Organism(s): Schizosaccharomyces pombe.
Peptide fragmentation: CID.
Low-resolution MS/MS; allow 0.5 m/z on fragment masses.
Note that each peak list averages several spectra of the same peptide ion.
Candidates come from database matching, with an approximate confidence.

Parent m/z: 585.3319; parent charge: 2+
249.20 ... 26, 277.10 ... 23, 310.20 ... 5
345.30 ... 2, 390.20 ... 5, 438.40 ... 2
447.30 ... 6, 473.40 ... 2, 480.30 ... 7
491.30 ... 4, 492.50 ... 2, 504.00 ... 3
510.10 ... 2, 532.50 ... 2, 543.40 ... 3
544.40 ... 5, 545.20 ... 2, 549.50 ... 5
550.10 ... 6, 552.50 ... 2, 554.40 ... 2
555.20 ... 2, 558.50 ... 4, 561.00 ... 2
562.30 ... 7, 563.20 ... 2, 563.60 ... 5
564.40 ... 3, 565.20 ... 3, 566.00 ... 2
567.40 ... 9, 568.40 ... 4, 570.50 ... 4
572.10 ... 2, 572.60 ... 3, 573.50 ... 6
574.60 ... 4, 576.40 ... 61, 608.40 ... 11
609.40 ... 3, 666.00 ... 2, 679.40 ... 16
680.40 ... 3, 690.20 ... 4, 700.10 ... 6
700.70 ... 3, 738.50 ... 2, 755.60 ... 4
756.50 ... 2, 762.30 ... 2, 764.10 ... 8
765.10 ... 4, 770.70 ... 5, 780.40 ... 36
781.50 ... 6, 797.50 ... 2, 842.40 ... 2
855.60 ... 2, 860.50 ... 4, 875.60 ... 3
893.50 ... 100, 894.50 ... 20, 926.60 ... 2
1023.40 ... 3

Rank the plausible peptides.
YILTAQGLYK, 0.99

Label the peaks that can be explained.
y(2) (310.20), y(4) (480.30), y(5) (608.40), y(6) (679.40), y(7) (780.40), y(8) (893.50), y(8)++ (447.30), b(2) (277.10), b(3) (390.20), b(4) (491.30), b(5) (562.30), b(8) (860.50), y(8)-H2O (875.60), b(5)-H2O (544.40), b(8)-H2O (842.40), a(2) (249.20), precursor-H2O++ (576.40), b(5) 13C (563.20), y(5) 13C (609.40), y(6) 13C (680.40), y(7) 13C (781.50), y(8) 13C (894.50)

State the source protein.
Casein kinase II subunit beta (ckb1, P40232), residues 91 to 100.